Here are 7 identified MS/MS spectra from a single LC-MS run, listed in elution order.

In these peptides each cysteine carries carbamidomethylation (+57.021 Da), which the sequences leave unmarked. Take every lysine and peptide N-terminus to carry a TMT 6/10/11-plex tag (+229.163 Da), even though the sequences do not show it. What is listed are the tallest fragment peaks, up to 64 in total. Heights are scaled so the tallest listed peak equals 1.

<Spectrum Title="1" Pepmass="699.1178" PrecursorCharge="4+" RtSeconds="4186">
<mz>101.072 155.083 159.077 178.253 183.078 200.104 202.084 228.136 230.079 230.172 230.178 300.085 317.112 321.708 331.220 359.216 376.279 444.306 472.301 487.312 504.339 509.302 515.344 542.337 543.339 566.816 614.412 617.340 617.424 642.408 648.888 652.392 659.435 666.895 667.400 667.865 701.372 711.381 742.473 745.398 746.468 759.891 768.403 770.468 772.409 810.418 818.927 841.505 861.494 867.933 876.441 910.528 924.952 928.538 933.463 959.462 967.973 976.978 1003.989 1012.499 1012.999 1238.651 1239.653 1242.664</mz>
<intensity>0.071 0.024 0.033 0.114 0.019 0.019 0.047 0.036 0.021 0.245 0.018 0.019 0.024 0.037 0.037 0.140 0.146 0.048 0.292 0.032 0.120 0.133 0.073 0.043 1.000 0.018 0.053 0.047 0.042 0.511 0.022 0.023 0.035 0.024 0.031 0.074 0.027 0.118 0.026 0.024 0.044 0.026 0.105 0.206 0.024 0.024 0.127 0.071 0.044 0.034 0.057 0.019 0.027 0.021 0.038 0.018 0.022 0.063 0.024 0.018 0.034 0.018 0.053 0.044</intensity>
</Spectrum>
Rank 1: ELAVQASNDTNSTTDRDEIQK, very strong
Taxon: Desulfitobacterium hafniense; Measured neutral mass: 2792.442 Da
Ions assigned:
101.072	immonium Q
159.077	internal-AS
200.104	internal-QA
202.084	internal-SN
228.136	internal-VQ
230.079	internal-ND
230.172	whole tag
317.112	internal-SND
331.220	a1
359.216	b1
376.279	y1
444.306	a2
472.301	b2
487.312	y2-NH3
504.339	y2
509.302	y6++
515.344	a3
543.339	b3
566.816	y7++
614.412	a4
617.340	y8++
617.424	y3
642.408	b4
667.865	y9++
711.381	y10++
742.473	a5
746.468	y4
759.891	y11-NH3++
768.403	y11++
770.468	b5
810.418	y12-NH3++
818.927	y12++
841.505	b6
861.494	y5
867.933	y13-NH3++
876.441	y13++
910.528	b7-H2O
924.952	y14-NH3++
928.538	b7
933.463	y14++
967.973	y15-H2O++
976.978	y15++
1003.989	y16-NH3++
1012.499	y16++
1012.999	y16++ isotope

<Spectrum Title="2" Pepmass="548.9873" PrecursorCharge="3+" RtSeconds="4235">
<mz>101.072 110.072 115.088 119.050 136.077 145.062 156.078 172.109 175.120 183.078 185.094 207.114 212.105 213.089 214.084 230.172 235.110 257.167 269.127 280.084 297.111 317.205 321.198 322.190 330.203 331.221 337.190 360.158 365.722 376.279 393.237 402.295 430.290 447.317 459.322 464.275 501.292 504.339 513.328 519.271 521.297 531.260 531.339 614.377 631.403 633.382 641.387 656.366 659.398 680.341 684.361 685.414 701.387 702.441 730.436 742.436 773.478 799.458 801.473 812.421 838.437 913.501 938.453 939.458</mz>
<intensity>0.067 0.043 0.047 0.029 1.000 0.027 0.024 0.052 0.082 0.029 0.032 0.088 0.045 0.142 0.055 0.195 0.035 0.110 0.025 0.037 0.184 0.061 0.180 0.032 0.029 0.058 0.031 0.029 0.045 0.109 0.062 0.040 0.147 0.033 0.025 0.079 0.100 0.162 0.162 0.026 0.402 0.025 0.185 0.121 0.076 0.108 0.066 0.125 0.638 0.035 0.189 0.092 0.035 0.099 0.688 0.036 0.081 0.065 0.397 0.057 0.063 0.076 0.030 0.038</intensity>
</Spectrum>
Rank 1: AAELAGGNVEGAK, strong
Taxon: Desulfitobacterium hafniense; Measured neutral mass: 1643.940 Da
Ions assigned:
230.172	whole tag
376.279	y1
430.290	y2-NH3
447.317	y2
501.292	b3
504.339	y3
614.377	b4
633.382	y4
685.414	b5
742.436	b6
799.458	b7
913.501	b8

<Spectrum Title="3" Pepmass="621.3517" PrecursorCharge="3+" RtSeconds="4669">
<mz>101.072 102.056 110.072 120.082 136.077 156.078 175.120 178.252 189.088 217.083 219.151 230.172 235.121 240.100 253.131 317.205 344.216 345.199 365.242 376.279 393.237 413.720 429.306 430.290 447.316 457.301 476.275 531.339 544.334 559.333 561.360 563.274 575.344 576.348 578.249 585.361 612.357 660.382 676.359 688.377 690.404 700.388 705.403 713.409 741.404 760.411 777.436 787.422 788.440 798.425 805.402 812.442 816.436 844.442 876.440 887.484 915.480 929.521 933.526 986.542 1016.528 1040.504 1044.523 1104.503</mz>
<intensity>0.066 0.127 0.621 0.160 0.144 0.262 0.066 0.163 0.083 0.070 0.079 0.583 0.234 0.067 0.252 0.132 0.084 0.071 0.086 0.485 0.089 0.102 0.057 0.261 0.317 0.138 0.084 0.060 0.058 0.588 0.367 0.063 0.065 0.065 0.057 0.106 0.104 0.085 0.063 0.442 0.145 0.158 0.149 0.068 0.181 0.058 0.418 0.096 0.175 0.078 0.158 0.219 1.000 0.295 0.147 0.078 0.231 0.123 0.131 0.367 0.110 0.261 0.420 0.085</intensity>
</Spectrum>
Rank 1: SIEEQIGVSENAK, very strong
Taxon: Desulfitobacterium hafniense; Measured neutral mass: 1861.033 Da
Ions assigned:
101.072	immonium Q
102.056	immonium E
189.088	internal-SE-CO
217.083	internal-SE
230.172	whole tag
317.205	b1
376.279	y1
429.306	y2-H2O
430.290	b2
447.316	y2
531.339	a3
544.334	y3-NH3
559.333	b3
561.360	y3
660.382	a4
688.377	b4
690.404	y4
760.411	y5-NH3
777.436	y5
788.440	a5
798.425	b5-H2O
816.436	b5
929.521	b6
933.526	y7
986.542	b7

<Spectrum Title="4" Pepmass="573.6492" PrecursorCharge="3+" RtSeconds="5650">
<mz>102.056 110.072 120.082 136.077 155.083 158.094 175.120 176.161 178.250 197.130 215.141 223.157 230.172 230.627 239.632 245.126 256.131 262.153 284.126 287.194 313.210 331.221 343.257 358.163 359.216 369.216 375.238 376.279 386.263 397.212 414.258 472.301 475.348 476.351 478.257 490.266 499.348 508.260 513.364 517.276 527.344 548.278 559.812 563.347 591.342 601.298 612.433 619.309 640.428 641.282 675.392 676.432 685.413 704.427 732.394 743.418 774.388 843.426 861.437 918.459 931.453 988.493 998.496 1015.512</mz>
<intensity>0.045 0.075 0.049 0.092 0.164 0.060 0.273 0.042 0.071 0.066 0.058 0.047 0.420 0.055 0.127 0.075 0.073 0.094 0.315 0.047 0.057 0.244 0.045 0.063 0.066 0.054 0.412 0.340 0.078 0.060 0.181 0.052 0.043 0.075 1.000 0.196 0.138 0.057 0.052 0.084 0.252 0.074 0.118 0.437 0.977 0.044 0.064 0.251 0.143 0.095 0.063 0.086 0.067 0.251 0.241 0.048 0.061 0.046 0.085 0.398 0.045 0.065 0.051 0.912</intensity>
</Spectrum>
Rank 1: TM(ox)LLPGEIEDISR, very strong
Taxon: Desulfitobacterium hafniense; Measured neutral mass: 1717.926 Da
Ions assigned:
102.056	immonium E
155.083	internal-PG
158.094	y1-NH3
175.120	y1
230.172	whole tag
245.126	y2-NH3
262.153	y2
284.126	internal-PGE
331.221	b1
358.163	internal-IED
375.238	y3
397.212	internal-LPGE
414.258	b2-CH4SO
478.257	b2
490.266	y4
508.260	y9++
527.344	b3-CH4SO
563.347	a3
591.342	b3
601.298	y5-H2O
619.309	y5
640.428	b4-CH4SO
641.282	internal-PGEIED
676.432	a4
704.427	b4
732.394	y6
843.426	y7-H2O
861.437	y7
918.459	y8
1015.512	y9

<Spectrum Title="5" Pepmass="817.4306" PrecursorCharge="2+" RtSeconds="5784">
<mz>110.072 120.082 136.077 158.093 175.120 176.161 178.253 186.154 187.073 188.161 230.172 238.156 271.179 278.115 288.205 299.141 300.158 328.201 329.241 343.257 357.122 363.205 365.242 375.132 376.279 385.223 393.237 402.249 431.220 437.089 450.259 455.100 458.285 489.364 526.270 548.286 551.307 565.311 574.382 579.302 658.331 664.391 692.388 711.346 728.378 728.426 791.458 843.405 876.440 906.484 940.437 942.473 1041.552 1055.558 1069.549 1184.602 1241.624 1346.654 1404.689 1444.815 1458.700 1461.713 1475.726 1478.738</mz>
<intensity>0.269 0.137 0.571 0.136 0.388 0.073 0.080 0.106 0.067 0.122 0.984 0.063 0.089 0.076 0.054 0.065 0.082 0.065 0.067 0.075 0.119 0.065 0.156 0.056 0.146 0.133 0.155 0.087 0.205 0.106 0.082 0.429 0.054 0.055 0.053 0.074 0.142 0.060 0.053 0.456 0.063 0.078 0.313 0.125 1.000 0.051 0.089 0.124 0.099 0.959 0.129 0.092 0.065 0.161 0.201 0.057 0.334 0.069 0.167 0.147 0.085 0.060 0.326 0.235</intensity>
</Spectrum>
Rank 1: YGELVDYYGGLR, very strong
Taxon: Desulfitobacterium hafniense; Measured neutral mass: 1632.847 Da
Ions assigned:
136.077	immonium Y
158.093	y1-NH3
175.120	y1
187.073	internal-GE
230.172	whole tag
271.179	y2-NH3
278.115	internal-YGG
288.205	y2
300.158	internal-GEL
328.201	y3-NH3
365.242	a1
385.223	y4-NH3
393.237	b1
402.249	y4
450.259	b2
548.286	y5-NH3
551.307	a3
565.311	y5
579.302	b3
664.391	a4
692.388	b4
711.346	y6-NH3
728.378	y6
791.458	b5
843.405	y7
906.484	b6
942.473	y8
1041.552	a7
1055.558	y9
1069.549	b7
1184.602	y10
1241.624	y11
1346.654	b10

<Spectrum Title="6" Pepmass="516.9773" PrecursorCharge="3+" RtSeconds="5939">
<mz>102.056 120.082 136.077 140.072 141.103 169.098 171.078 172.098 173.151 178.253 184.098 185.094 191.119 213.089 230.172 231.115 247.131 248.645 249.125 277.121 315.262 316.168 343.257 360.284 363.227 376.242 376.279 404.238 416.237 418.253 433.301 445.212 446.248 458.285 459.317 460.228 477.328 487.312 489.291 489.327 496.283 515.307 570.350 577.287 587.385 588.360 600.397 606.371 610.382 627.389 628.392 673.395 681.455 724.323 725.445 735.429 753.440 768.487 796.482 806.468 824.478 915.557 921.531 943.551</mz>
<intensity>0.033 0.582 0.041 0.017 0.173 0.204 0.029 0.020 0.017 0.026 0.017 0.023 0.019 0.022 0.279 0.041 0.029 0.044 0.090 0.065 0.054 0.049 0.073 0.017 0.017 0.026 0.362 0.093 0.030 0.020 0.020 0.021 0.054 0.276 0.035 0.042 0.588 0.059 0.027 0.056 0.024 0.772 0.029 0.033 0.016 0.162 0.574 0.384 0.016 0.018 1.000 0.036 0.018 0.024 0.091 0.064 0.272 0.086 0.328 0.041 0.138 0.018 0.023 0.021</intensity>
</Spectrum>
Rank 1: LDGIPAFETK, very strong
Taxon: Desulfitobacterium hafniense; Measured neutral mass: 1547.910 Da
Ions assigned:
102.056	immonium E
120.082	immonium F
141.103	internal-PA-CO
169.098	internal-PA
230.172	whole tag
249.125	internal-FE-CO
277.121	internal-FE
315.262	a1
316.168	internal-PAF
343.257	b1
376.279	y1
445.212	internal-PAFE
458.285	b2
459.317	y2-H2O
477.328	y2
487.312	a3
515.307	b3
588.360	y3-H2O
600.397	a4
606.371	y3
610.382	b4-H2O
628.392	b4
725.445	b5
735.429	y4-H2O
753.440	y4
768.487	a6
796.482	b6
806.468	y5-H2O
824.478	y5
915.557	a7
921.531	y6
943.551	b7

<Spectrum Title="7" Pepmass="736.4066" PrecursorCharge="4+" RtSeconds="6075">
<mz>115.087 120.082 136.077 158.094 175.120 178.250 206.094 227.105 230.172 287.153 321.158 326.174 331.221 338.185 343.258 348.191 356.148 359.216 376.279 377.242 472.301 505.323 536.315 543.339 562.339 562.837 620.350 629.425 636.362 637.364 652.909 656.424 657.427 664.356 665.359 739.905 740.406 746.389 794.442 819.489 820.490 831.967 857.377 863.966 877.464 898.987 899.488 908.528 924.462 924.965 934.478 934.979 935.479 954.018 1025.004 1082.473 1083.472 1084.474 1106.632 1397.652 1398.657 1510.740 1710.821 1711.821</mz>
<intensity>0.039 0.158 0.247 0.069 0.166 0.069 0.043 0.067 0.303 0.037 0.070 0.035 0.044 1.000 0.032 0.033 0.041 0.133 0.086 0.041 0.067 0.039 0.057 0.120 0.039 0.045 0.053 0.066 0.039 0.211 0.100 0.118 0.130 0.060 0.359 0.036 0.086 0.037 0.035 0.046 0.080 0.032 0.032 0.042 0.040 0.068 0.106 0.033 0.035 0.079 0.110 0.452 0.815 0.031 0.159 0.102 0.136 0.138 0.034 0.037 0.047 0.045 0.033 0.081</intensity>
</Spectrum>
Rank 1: LYAQELKPECFSVEGLDEK, strong
Taxon: Desulfitobacterium hafniense; Measured neutral mass: 2941.597 Da
Ions assigned:
120.082	immonium F
136.077	immonium Y
230.172	whole tag
343.258	b1
376.279	y1
505.323	y2
620.350	y3
652.909	b7++
954.018	b12-H2O++

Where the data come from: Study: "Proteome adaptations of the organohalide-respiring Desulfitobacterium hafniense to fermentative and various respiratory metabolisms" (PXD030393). Sample species: Desulfitobacterium hafniense DCB-2. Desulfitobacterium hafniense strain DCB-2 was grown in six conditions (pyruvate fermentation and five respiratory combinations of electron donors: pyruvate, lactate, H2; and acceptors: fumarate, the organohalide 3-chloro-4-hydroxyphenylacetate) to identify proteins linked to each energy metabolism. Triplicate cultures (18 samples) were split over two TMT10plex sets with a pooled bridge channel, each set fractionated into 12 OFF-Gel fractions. Sample details: strain: DCB-2; material: cells; extract: OFF-Gel peptide fraction; fraction: 01. Protease used: trypsin. Setup: Orbitrap Fusion Lumos, HCD.